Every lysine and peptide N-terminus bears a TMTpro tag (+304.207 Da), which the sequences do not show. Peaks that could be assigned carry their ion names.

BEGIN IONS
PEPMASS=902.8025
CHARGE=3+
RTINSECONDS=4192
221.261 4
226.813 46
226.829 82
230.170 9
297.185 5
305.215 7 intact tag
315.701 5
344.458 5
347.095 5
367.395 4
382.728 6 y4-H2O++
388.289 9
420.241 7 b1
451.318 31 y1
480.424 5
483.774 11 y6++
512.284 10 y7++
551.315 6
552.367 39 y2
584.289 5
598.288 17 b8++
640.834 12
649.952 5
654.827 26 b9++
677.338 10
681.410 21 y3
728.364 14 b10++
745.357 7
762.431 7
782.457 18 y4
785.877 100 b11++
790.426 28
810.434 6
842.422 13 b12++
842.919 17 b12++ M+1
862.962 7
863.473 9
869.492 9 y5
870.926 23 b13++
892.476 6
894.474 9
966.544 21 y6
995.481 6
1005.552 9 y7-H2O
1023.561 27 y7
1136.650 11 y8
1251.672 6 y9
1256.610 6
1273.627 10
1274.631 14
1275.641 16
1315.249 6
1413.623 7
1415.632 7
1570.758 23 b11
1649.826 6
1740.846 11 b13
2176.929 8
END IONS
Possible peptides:
#1 DREMGQSSLFDLGPSTETK (99%)
Monoisotopic mass: 2705.3827 Da | Cleavages seen: 12 of 18 | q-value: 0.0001 | From protein: DNA polymerase III subunit alpha (dnaE, Q6MLD4) | Measured neutral mass: 2705.386 Da

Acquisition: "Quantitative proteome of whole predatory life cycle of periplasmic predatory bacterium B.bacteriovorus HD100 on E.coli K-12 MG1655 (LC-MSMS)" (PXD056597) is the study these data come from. Species of origin: Bdellovibrio bacteriovorus HD100. Sample conditions: strain: HD100 and K-12 MG1655; material: cell pellet; genotype: wild type; medium: Ca/HEPES buffer. Digestion protease: trypsin. Note that the instrument was Orbitrap Fusion Lumos.